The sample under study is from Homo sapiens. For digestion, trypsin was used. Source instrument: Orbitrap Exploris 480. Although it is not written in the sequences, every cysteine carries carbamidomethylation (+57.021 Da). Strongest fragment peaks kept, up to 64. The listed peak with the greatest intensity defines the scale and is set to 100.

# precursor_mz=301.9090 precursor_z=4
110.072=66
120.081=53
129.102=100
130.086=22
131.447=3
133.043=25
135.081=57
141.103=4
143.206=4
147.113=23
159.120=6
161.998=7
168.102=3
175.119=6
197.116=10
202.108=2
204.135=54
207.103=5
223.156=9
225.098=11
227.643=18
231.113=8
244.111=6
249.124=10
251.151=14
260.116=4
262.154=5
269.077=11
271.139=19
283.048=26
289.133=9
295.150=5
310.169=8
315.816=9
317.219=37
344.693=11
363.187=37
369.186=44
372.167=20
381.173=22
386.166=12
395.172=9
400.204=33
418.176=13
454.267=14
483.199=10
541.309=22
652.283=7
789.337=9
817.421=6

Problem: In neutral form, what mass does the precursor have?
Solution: From (m/z − 1.00728) × 4 we get 1203.607 Da.

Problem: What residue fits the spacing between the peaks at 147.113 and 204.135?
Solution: A residue mass of 57.021, that of glycine (G), matches the observed gap of 57.022.

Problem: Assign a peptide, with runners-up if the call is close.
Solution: VCKEFSHLGK - 99%

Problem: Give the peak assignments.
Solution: 147.113 [y1], 204.135 [y2], 317.219 [y3], 227.643 [y4(2+)], 541.309 [y5], 344.693 [y6(2+)], 817.421 [y7], 369.186 [y9(3+)], 129.102 [y1-18], 130.086 [y1-17], 262.154 [y5-18(2+)], 223.156 [internal-HL-28], 225.098 [internal-SH], 251.151 [internal-HL], 289.133 [internal-CK], 372.167 [internal-FSH], 418.176 [internal-CKE], 110.072 [Imm-H], 120.081 [Imm-F], 133.043 [Imm-C(cam)]